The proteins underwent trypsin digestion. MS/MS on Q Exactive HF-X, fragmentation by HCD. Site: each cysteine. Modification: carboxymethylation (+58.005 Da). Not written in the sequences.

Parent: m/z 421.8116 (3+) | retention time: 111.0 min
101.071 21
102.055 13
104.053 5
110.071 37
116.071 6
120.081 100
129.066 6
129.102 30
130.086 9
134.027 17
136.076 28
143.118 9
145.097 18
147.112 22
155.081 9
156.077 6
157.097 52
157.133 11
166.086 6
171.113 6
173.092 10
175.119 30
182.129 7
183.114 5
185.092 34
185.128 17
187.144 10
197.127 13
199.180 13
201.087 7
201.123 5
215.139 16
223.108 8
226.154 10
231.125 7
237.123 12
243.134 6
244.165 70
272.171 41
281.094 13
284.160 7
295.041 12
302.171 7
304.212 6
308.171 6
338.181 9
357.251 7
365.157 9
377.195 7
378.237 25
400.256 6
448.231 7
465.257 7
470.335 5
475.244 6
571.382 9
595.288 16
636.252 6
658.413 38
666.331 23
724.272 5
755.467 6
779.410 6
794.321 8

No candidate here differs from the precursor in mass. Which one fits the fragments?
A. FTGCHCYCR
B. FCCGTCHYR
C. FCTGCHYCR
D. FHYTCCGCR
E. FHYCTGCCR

Select B (FCCGTCHYR).

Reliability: confident, 99%
Ion assignments:
ion	m/z
H immonium	110.071
F immonium	120.081
Y immonium	136.076
y1	175.119
a2	281.094
y2	338.181
y3	475.244
y4	636.252
y6	794.321
Another precursor seems to contribute: KHQALQAEIAGHEPR/4 at m/z 421.98, with y2 272.171, b4 465.257, y5 595.288, y6 666.331, y7 779.410